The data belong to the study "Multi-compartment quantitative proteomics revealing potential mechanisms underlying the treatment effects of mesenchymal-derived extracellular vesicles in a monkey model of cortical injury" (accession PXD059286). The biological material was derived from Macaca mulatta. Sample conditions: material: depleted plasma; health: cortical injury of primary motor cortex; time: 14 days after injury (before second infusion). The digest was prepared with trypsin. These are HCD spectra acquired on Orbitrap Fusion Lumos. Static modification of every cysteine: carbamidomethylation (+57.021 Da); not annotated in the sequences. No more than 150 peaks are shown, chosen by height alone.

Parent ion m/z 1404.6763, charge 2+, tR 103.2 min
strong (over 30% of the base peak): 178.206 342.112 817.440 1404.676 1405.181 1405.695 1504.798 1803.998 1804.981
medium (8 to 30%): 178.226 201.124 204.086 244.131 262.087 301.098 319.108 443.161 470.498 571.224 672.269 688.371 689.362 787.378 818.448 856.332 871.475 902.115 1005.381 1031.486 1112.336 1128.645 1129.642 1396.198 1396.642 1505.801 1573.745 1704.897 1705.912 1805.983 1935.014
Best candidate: TVDKSTGKPTLYNVSLVMSDTAGTCY (prob. 90%)
Modified residues: only the fixed ones | Monoisotopic mass: 2807.3357 Da | Explained intensity: 60% | Backbone bonds with an ion: 11 of 25 | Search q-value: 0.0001
Explained peaks: 342.11 y2; 443.16 y3; 571.22 y5; 672.27 y6; 1005.38 y9; 201.12 b2; 817.44 b8; 1128.65 b11; 1504.80 b14; 1704.90 b16; 1804.00 b17; 1935.01 b18; 856.33 y8-H2O; 1404.68 p++; 244.13 internal-DK; 262.09 internal-TC; 301.10 internal-GTC-H2O; 319.11 internal-GTC; 688.37 internal-PTLYNV; 818.45 b8 isotope; 1129.64 b11 isotope; 1405.18 p++ isotope; 1505.80 b14 isotope; 1705.91 b16 isotope